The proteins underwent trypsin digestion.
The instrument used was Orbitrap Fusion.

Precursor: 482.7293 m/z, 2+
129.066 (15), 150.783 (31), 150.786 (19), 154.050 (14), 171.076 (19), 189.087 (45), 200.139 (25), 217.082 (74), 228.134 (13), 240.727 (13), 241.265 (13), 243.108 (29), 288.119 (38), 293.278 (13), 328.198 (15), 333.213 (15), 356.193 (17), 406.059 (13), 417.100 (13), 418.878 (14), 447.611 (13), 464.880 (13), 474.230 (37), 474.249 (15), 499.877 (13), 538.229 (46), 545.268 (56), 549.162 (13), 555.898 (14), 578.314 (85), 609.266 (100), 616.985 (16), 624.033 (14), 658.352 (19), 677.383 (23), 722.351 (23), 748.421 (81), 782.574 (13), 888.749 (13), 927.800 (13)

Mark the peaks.
538.23 (y4) | 609.27 (y5) | 722.35 (y6) | 129.07 (b2) | 243.11 (b3) | 356.19 (b4) | 474.23 (y4-CH4SO) | 545.27 (y5-CH4SO) | 658.35 (y6-CH4SO) | 328.20 (a4)

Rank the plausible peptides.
{"GANLAEM[Oxidation]SR": 0.99}